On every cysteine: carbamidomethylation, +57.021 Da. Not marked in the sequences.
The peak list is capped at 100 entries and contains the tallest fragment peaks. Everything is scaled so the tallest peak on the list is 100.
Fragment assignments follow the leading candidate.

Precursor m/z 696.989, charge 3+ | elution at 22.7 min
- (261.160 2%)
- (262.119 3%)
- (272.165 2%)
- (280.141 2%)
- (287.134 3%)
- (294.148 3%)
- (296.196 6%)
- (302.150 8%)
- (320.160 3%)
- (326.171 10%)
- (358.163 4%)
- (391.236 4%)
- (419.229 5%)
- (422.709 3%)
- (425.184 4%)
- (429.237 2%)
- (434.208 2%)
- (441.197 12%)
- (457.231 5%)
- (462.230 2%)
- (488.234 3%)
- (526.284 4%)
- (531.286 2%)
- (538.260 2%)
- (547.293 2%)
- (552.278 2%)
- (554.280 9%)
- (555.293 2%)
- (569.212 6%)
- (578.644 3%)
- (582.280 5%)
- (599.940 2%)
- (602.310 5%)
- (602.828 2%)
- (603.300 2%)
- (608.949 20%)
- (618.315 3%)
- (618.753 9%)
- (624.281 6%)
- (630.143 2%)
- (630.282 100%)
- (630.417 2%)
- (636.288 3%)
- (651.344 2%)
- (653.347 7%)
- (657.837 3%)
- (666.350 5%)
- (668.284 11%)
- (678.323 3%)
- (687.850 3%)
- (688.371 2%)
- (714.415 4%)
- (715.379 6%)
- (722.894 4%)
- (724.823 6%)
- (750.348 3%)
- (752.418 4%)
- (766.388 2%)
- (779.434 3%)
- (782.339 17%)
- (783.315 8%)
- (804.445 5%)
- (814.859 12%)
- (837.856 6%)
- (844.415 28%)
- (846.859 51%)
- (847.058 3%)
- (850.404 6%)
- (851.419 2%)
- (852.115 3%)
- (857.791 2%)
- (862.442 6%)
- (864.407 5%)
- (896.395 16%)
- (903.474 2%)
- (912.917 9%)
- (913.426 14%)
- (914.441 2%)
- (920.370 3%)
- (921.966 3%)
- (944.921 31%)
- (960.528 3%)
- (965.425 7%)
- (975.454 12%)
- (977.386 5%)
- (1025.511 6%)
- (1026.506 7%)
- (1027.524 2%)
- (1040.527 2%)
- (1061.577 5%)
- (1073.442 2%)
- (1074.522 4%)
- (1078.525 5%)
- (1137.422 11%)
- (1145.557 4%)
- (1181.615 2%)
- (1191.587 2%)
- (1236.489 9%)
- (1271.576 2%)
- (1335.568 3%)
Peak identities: 294.148: y2 +M[+15.9949]K; 783.315: y7; 920.370: y8 +H; 977.386: y9 +G; 1137.422: y10 +C; 569.212: y10(2+); 1236.489: y11 +V; 618.753: y11(2+); 1335.568: y12 +V; 668.284: y12(2+); 724.823: y13(2+) +I; 782.339: y14(2+) +D; 846.859: y15(2+) +E; 896.395: y16(2+) +V; 944.921: y17(2+) +P; 630.282: y17(3+); 526.284: b5; 636.288: y12-64(2+); 814.859: y15-64(2+); 837.856: y15-18(2+); 912.917: y17-64(2+); 326.171: internal PVE; 358.163: internal EDI; 441.197: internal PVED; 457.231: internal VEDI; 554.280: internal PVEDI; 653.347: internal PVEDIV; 913.426: y17-64(2+) 13C
Peptide: SLPVEDIVVCGHSNCGAM[+15.9949]K
Match probability: 99%
Modifications: oxidation on M18
Molecular formula: C85H141N25O30S3
Intensity explained: 57%
Backbone bonds with an ion: 12 of 18
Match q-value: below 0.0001
Protein: carbonic anhydrase (cynT, Q1D328)
Species: Myxococcus xanthus
Neutral mass: 2087.945 Da
Residues the ladder does not order: S1-L2, S13-A17, M18-K19
Another precursor seems to contribute: FTAVMPEGVTGER/2 at m/z 697.34, with 320.160: b3; 419.229: b4; 462.230: y4; 844.415: y8; 975.454: y9; 1074.522: y10; 1145.557: y11

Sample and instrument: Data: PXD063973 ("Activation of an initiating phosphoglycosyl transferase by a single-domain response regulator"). Species sampled: Myxococcus xanthus DK 1622. The sample: strain: DK1622 background; material: cells. Digested with trypsin. MS instrument: Orbitrap Exploris 480 | fragmentation: HCD.